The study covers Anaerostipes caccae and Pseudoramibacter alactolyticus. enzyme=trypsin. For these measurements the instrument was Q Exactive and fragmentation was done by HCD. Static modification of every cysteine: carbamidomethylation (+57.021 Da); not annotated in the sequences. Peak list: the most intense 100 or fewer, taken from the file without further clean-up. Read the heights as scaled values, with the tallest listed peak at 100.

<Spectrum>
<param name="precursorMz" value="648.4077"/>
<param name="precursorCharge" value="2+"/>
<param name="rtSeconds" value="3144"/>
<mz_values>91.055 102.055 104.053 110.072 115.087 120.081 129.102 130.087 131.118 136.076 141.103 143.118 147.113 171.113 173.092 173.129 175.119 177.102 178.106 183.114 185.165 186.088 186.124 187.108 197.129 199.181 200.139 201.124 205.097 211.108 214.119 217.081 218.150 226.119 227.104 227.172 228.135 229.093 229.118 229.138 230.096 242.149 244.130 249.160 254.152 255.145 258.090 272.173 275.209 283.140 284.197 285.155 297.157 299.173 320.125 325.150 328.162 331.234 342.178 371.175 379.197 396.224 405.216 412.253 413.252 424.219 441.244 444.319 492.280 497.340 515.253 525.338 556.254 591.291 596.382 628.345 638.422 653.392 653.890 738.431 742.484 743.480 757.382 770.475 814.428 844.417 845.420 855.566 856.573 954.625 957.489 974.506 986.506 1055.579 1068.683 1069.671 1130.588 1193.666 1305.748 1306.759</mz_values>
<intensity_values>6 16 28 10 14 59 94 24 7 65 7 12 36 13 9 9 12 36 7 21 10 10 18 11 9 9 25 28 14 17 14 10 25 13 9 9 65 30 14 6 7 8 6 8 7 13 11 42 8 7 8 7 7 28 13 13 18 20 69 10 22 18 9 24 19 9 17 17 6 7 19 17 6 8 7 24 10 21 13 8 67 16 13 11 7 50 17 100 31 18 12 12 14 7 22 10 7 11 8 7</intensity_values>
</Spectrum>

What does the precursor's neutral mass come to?
1294.801 Da. Working: subtract the proton mass 1.00728 from the m/z, then multiply by 2.

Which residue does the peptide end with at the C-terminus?
K (lysine).

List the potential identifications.
INNVLGQILLAK
Posterior probability: 99%

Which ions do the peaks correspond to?
129.102 is y1-H2O, 130.087 is y1-NH3, 147.113 is y1, 200.139 is a2, 201.124 is y2-NH3, 211.108 is b2-NH3, 218.150 is y2, 228.135 is b2, 229.138 is b2 iso1, 299.173 is int(LGQ), 325.150 is b3-NH3, 328.162 is int(NNV), 331.234 is y3, 342.178 is b3, 412.253 is int(LGQI), 413.252 is a4, 424.219 is b4-NH3, 441.244 is b4, 444.319 is y4, 742.484 is y7, 855.566 is y8, 856.573 is y8 iso1, 1068.683 is y10

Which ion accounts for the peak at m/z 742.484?
m/z 742.484 is y7: the last 7 residues (GQILLAK), charge 1+.

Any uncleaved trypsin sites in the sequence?
No missed cleavages.

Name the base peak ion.
m/z 855.566 represents y8, namely the last 8 residues (LGQILLAK), charge 1+.

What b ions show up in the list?
b2, b3 and b4.